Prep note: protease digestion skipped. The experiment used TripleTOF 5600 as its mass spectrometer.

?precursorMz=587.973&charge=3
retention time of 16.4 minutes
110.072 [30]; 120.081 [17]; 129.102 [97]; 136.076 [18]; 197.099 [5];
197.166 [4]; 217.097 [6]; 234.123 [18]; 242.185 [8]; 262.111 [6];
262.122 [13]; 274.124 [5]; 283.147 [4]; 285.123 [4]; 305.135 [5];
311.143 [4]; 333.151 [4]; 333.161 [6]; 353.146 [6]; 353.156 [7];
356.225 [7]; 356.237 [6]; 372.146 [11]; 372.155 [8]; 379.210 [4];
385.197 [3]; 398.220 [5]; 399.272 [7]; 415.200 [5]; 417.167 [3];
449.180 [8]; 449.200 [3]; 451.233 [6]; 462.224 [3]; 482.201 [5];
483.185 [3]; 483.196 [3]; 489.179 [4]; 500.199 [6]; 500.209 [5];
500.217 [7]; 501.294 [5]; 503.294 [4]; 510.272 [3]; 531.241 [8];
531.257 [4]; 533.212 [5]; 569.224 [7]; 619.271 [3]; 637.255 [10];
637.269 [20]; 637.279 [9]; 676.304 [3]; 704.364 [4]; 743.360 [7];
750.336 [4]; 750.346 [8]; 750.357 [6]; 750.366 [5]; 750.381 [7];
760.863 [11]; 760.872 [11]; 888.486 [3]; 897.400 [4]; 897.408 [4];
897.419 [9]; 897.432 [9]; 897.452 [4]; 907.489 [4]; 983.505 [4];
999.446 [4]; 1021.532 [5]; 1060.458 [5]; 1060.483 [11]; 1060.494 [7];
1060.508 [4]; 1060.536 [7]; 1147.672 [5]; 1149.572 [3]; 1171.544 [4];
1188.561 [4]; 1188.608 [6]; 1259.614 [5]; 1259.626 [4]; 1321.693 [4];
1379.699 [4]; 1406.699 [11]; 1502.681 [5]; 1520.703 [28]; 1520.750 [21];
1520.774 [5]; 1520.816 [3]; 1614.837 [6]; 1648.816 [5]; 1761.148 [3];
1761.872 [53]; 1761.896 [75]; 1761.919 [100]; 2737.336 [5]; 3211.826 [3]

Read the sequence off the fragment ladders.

With m/z 587.973 and charge 3+, the precursor has a neutral mass of 1760.897 Da.

The y series goes from the C-terminus, and its starting value is water plus a proton (19.018):
y2 285.123: +266.105 = a gap consistent with E + H
y3 372.155: +87.032 = S
y4 500.209: +128.054 = Q
y5 637.269: +137.060 = H
y6 750.357: +113.088 = L/I
y7 897.419: +147.062 = F
y8 1060.483: +163.064 = Y
y9 1188.561: +128.078 = K
y10 1259.614: +71.053 = A
y11 1406.699: +147.085 = F
y12 1520.750: +114.051 = N
Remainder from the last y ion to MH+: 241.15 = a gap consistent with L/I + Q

We read the b series from the N-terminus, starting from a proton (1.007):
b2 242.185: +241.178 = a gap consistent with K + L/I
b3 356.225: +114.040 = N
b4 503.294: +147.069 = F
b 1614.837: +1111.543 = a stretch of undetermined residues
The gap from the last b ion to the whole peptide (MH+, less water) is 129.06, which corresponds to E

The complement of y 285.123 lies 137.05 from b 1614.837: H

The steps fix [241.178 Da]NFAKYFLHQSHE, where a mass stands for residues that they leave open. Any L could be I.

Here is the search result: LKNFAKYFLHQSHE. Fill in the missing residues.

LK accounts for the 241.178 gap (calc. 241.179).
Calculated mass 1760.900 Da; observed 1760.897 Da.

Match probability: 99%
Peaks accounted for:
  285.12 y(2)
  372.16 y(3)
  500.21 y(4)
  637.27 y(5)
  750.36 y(6)
  897.42 y(7)
  449.20 y(7)(2+)
  1060.48 y(8)
  1188.56 y(9)
  1259.61 y(10)
  1406.70 y(11)
  1520.75 y(12)
  760.87 y(12)(2+)
  1648.82 y(13)
  242.19 b(2)
  356.23 b(3)
  503.29 b(4)
  1614.84 b(13)
  482.20 y(4)-18
  483.19 y(4)-17
  619.27 y(5)-18
  1171.54 y(9)-17
  1502.68 y(12)-18
  1761.90 precursor
  333.15 internal-NFA
  353.16 internal-HQS
  379.21 internal-LHQ
  398.22 internal-FLH
  510.27 internal-FAKY
  110.07 H immonium
  120.08 F immonium
  136.08 Y immonium
  483.20 y(4)-18+i